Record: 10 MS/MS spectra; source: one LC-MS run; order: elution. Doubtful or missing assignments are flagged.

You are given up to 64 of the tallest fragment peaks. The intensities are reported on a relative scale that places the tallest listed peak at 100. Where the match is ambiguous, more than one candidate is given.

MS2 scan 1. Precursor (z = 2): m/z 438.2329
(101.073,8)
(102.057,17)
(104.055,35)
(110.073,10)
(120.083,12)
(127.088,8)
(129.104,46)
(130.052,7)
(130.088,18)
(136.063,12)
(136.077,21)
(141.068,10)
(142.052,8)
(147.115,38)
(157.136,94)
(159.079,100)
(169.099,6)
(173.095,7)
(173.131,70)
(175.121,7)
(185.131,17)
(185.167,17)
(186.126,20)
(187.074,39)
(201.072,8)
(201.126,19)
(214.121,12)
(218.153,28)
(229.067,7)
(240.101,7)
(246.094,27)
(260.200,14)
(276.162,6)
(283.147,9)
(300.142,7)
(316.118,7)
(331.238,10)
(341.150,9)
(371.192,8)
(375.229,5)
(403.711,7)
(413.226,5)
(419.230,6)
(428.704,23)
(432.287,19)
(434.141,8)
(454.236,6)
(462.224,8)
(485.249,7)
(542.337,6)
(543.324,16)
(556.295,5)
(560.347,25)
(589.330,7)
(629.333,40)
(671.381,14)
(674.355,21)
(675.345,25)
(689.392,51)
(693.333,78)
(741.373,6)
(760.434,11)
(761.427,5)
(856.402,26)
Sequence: N(+0.98)AEQTLAK 0.98
Cleavages seen: 7 of 7
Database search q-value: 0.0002
Fragment matches: 101.073 (immonium Q) | 102.057 (immonium E) | 129.104 (y1-H2O) | 130.088 (y1-NH3) | 147.115 (y1) | 159.079 (a2) | 187.074 (b2) | 201.126 (y2-NH3) | 218.153 (y2) | 316.118 (b3) | 331.238 (y3) | 432.287 (y4) | 542.337 (y5-H2O) | 543.324 (y5-NH3) | 560.347 (y5) | 671.381 (y6-H2O) | 689.392 (y6) | 760.434 (y7)

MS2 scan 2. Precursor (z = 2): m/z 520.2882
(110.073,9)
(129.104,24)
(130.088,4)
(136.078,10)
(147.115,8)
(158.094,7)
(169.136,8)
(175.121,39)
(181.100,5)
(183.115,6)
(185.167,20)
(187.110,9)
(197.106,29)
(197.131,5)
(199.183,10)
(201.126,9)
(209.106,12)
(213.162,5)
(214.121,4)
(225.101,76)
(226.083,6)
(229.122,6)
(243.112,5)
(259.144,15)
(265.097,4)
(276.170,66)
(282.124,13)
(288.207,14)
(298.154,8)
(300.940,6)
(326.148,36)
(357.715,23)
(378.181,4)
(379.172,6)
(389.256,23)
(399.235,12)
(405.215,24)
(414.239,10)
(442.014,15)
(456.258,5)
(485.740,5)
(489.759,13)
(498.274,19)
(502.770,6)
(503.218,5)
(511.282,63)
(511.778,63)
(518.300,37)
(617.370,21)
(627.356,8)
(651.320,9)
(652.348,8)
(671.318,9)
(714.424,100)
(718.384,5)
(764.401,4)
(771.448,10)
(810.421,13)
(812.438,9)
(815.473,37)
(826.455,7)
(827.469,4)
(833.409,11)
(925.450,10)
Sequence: QNT(-18.01)PVEITR 0.90
Cleavages seen: 8 of 8
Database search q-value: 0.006
Fragment matches: 158.094 (y1-NH3) | 169.136 (int PV-CO) | 175.121 (y1) | 181.100 (int T(-18.01)P) | 197.131 (int PV) | 201.126 (int VE-CO) | 225.101 (b2-H2O) | 226.083 (b2-NH3) | 229.122 (int VE) | 243.112 (b2) | 259.144 (y2-NH3) | 276.170 (y2) | 298.154 (a3) | 326.148 (b3) | 357.715 (y6^2+) | 389.256 (y3) | 399.235 (y7^2+) | 456.258 (y8^2+) | 511.282 (p-H2O^2+) | 511.778 (p-NH3^2+) | 518.300 (y4) | 617.370 (y5) | 651.320 (b6) | 714.424 (y6) | 764.401 (b7)

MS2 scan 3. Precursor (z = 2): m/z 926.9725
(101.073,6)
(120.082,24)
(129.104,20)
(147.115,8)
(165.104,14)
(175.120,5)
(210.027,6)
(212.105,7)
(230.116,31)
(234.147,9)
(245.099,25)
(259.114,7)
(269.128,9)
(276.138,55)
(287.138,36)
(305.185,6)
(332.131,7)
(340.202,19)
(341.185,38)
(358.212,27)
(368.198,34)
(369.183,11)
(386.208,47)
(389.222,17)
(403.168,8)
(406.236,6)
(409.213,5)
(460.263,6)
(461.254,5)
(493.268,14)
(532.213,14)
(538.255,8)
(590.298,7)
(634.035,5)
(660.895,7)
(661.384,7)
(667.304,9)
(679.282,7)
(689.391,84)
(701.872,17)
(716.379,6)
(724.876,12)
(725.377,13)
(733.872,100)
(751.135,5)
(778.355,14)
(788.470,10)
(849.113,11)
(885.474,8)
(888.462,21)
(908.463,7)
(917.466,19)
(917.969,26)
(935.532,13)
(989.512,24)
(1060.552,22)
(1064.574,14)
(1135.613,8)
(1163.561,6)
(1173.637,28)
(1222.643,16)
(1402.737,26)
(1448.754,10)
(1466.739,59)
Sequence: QTGVPM(+15.99)SAEFVPVSTASK with an M+1 precursor 0.95
Cleavages seen: 13 of 17
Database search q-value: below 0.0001
Fragment matches: 101.073 (a1) | 120.082 (immonium F) | 129.104 (y1-H2O) | 147.115 (y1) | 212.105 (b2-H2O) | 230.116 (b2) | 234.147 (y2) | 245.099 (int PM(+15.99)) | 269.128 (b3-H2O) | 287.138 (b3) | 305.185 (y3) | 332.131 (int PM(+15.99)S) | 358.212 (a4) | 368.198 (b4-H2O) | 369.183 (b4-NH3) | 386.208 (b4) | 403.168 (int PM(+15.99)SA) | 406.236 (y4) | 493.268 (y5) | 532.213 (int PM(+15.99)SAE) | 679.282 (int PM(+15.99)SAEF) | 689.391 (y7) | 701.872 (y14-CH4SO^2+) | 733.872 (y14^2+) | 917.466 (p-H2O^2+) | 917.969 (p-H2O^2+ 13C) | 935.532 (y9) | 1064.574 (y10) | 1135.613 (y11) | 1163.561 (b11) | 1222.643 (y12) | 1402.737 (y14-CH4SO) | 1466.739 (y14)

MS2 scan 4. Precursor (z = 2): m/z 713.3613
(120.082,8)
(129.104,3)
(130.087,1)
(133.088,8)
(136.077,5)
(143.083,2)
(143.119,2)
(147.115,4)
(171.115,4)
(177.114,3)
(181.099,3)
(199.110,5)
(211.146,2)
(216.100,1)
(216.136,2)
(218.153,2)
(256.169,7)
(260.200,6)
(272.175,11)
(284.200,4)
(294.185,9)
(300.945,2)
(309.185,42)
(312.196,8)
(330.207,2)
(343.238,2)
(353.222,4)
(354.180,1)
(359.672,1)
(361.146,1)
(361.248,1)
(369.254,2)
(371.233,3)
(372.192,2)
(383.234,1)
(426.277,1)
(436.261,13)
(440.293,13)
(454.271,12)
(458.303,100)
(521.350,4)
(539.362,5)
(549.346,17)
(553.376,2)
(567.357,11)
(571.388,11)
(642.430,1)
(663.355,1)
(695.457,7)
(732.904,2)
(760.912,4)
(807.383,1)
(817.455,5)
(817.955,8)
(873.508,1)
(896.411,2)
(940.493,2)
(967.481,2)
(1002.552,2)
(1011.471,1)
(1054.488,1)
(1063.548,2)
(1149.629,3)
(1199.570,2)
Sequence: no peptide assigned

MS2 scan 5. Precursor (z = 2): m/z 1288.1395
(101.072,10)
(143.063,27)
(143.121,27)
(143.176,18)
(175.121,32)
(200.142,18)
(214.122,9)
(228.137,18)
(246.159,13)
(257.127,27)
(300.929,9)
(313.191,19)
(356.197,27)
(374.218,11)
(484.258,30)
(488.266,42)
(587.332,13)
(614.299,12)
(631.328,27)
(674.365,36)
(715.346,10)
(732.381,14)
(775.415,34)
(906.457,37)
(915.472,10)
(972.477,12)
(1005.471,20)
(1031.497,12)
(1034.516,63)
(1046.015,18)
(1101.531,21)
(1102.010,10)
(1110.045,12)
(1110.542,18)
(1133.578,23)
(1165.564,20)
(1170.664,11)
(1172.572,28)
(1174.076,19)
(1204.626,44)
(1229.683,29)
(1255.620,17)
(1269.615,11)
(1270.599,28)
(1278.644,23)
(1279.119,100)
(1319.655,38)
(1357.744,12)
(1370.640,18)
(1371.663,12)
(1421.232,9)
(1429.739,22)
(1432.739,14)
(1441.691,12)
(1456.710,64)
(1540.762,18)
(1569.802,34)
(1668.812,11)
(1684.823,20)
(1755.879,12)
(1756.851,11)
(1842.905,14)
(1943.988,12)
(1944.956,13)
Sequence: NIQQFTSADIHDAVQMTSVNQAR with an M+1 precursor 0.99
Cleavages seen: 21 of 22
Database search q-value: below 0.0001
Taxon: Leuconostoc gelidum
Fragment matches: 101.072 (immonium Q) | 175.121 (y1) | 200.142 (a2) | 214.122 (int VN) | 228.137 (b2) | 246.159 (y2) | 257.127 (int QQ) | 356.197 (b3) | 374.218 (y3) | 484.258 (b4) | 488.266 (y4) | 587.332 (y5) | 614.299 (b5-NH3) | 631.328 (b5) | 674.365 (y6) | 715.346 (b6-NH3) | 732.381 (b6) | 775.415 (y7) | 906.457 (y8) | 972.477 (y18^2+) | 1005.471 (b9) | 1034.516 (y9) | 1046.015 (y19^2+) | 1101.531 (b10-NH3) | 1110.045 (y20^2+) | 1110.542 (y20^2+ 13C) | 1133.578 (y10) | 1165.564 (y21-NH3^2+) | 1174.076 (y21^2+) | 1204.626 (y11) | 1255.620 (b11) | 1278.644 (p-H2O^2+) | 1279.119 (p-NH3^2+) | 1319.655 (y12) | 1370.640 (b12) | 1441.691 (b13) | 1456.710 (y13) | 1540.762 (b14) | 1569.802 (y14) | 1668.812 (b15) | 1684.823 (y15) | 1755.879 (y16) | 1842.905 (y17)

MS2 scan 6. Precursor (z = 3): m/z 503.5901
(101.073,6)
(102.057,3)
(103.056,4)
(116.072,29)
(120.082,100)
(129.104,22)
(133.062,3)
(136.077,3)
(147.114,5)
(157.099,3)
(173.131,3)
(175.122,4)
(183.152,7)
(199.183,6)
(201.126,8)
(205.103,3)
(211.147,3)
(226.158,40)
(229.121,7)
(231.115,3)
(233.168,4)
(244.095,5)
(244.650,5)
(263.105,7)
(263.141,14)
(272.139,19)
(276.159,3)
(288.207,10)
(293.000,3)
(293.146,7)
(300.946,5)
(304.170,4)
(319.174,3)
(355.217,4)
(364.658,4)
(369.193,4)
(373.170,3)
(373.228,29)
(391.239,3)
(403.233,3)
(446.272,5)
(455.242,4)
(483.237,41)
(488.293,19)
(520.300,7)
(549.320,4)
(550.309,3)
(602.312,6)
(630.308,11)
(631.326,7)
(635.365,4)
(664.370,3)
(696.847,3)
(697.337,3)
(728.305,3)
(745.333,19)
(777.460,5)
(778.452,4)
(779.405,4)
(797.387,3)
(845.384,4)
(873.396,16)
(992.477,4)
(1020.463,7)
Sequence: RDPNFDQFPKFP with an M+1 precursor 0.99
Cleavages seen: 10 of 11
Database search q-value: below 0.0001
Fragment matches: 101.073 (immonium Q) | 116.072 (y1) | 120.082 (immonium F) | 226.158 (int PK) | 244.095 (int DQ) | 244.650 (y4^2+) | 263.105 (int FD) | 263.141 (y2) | 272.139 (b2) | 364.658 (b6-NH3^2+) | 369.193 (b3) | 373.170 (b6^2+) | 373.228 (y3-H2O) | 391.239 (y3) | 455.242 (a4) | 483.237 (b4) | 488.293 (y4) | 520.300 (int FPKF) | 602.312 (a5) | 630.308 (b5) | 635.365 (y5) | 696.847 (b11^2+) | 728.305 (b6-NH3) | 745.333 (b6) | 873.396 (b7) | 992.477 (a8) | 1020.463 (b8)

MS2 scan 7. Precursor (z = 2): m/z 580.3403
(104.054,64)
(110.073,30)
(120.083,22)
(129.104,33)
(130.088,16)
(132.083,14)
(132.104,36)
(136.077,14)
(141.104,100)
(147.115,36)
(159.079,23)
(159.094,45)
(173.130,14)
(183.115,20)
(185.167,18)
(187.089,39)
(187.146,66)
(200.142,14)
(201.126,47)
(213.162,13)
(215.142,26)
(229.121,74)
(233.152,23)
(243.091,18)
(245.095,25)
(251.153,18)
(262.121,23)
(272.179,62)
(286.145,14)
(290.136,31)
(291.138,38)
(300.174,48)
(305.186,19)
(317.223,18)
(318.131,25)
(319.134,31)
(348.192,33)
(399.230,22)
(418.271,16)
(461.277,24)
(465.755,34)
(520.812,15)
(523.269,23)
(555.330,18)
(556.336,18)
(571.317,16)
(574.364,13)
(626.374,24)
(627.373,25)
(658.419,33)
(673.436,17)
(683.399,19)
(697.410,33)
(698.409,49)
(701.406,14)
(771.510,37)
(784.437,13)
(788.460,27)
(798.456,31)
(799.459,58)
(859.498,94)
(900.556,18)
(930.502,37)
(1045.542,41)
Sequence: TGTEIEIVGLK 0.90
Cleavages seen: 6 of 10
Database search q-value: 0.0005
Fragment matches: 129.104 (y1-H2O) | 130.088 (y1-NH3) | 147.115 (y1) | 159.079 (b2) | 317.223 (y3) | 520.812 (y10-H2O^2+) | 658.419 (y6) | 771.510 (y7) | 900.556 (y8)
Probably mixed in: LWADVLLSNK, charge 2, m/z 579.83; its peaks: 300.174 (b2) | 348.192 (y3) | 461.277 (y4) | 574.364 (y5) | 673.436 (y6) | 788.460 (y7) | 859.498 (y8)

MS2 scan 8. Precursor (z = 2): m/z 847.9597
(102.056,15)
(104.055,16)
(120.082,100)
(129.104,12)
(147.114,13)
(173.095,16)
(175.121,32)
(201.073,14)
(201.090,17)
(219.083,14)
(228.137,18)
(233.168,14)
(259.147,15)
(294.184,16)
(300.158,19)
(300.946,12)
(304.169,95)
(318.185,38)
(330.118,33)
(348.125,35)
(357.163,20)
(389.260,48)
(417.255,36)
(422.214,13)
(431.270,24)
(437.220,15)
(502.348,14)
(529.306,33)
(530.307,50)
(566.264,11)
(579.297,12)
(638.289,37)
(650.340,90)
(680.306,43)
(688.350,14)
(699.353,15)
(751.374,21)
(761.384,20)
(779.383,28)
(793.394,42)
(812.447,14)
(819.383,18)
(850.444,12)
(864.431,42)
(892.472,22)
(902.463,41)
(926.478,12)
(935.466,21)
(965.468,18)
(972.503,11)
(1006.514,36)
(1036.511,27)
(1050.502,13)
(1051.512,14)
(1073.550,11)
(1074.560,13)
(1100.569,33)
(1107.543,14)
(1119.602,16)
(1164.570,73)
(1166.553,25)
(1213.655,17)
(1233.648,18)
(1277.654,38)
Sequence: VGFILGAADVISEM(+15.99)QK with an M+1 precursor 0.99
Cleavages seen: 11 of 15
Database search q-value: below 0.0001
Fragment matches: 102.056 (immonium E) | 104.055 (immonium M) | 120.082 (immonium F) | 129.104 (a2) | 147.114 (y1) | 304.169 (b3) | 318.185 (int GFI) | 389.260 (a4) | 417.255 (b4) | 422.214 (y3) | 431.270 (int GFIL) | 638.289 (y5) | 751.374 (y6) | 850.444 (y7) | 965.468 (y8) | 1036.511 (y9) | 1100.569 (y11-CH4SO) | 1107.543 (y10) | 1164.570 (y11) | 1213.655 (y12-CH4SO) | 1277.654 (y12)

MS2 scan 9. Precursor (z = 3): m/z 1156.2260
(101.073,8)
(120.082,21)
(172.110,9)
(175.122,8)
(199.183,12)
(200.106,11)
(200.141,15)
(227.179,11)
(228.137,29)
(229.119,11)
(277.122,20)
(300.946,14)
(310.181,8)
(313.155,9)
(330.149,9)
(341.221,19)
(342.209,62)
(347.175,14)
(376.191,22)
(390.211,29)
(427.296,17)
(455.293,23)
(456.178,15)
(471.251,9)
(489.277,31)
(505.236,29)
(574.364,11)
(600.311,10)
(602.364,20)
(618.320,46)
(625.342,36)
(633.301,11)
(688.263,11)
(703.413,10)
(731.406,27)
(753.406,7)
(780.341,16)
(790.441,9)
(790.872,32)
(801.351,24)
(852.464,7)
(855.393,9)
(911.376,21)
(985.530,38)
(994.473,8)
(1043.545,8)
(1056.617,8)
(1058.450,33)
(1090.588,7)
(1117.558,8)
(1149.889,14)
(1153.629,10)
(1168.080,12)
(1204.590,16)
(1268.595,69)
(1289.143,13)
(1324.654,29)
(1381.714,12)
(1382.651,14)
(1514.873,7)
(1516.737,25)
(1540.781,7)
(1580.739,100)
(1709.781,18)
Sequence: QAFEDNIANQTTEQVEEHLDGMIVQPFAYK with an M+1 precursor 0.50 or QAFEDN(+0.98)IANQTTEQVEEHLDGMIVQPFAYK 0.40
Either deamidation, or the instrument picked a heavier isotope.
Taxon: Leuconostoc gelidum
Fragment matches, taking the likeliest candidate: 101.073 (a1) | 120.082 (immonium F) | 172.110 (a2) | 200.106 (b2) | 310.181 (y2) | 330.149 (b3-NH3) | 341.221 (int IVQ) | 347.175 (b3) | 625.342 (y5) | 688.263 (b6-NH3) | 753.406 (y6) | 801.351 (b7-NH3) | 852.464 (y7) | 1117.558 (y19^2+) | 1149.889 (p-H2O^3+) | 1153.629 (y10) | 1168.080 (y20^2+) | 1289.143 (y22^2+) | 1324.654 (y23^2+)

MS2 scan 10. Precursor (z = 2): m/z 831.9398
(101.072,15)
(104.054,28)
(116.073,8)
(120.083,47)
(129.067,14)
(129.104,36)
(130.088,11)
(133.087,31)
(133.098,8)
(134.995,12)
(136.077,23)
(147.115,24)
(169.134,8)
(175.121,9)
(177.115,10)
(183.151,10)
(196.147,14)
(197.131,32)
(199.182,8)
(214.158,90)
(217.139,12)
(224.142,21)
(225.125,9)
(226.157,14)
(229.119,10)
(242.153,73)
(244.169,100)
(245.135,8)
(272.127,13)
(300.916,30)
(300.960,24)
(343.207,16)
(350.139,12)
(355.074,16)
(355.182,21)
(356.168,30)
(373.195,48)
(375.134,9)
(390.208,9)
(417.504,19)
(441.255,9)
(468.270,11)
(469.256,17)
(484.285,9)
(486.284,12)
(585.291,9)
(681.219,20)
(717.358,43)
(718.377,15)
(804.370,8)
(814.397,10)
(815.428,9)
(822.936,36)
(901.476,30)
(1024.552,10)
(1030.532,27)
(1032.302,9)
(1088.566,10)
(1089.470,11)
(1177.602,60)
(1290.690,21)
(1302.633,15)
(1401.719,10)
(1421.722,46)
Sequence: QIMIFEALGW(+15.99)DVPK 0.70
Fragment matches: 101.072 (a1) | 104.054 (immonium M) | 120.083 (immonium F) | 129.104 (y1-H2O) | 130.088 (y1-NH3) | 147.115 (y1) | 169.134 (int VP-CO) | 197.131 (int VP) | 214.158 (a2) | 217.139 (int IM-CO) | 224.142 (b2-H2O) | 225.125 (b2-NH3) | 226.157 (y2-H2O) | 242.153 (b2) | 244.169 (y2) | 245.135 (int IM) | 355.182 (b3-H2O) | 356.168 (b3-NH3) | 373.195 (b3) | 375.134 (int GW(+15.99)D) | 390.208 (int IFE) | 468.270 (b4-H2O) | 469.256 (b4-NH3) | 486.284 (b4) | 815.428 (b7-H2O) | 822.936 (p-H2O^2+) | 1030.532 (y9) | 1177.602 (y10) | 1290.690 (y11) | 1302.633 (b11-H2O) | 1421.722 (y12)

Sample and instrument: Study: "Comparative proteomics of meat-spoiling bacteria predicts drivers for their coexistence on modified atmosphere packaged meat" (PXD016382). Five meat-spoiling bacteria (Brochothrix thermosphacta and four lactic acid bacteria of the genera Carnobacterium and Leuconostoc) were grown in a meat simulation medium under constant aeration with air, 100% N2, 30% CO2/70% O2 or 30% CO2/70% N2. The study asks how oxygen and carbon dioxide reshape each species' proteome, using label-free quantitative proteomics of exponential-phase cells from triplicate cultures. The sample: material: bacterial cells; medium: meat simulation medium; time: exponential growth phase. Digestion of the proteins employed trypsin. The fragmentation method was HCD, and the measurements were made on Q Exactive HF-X.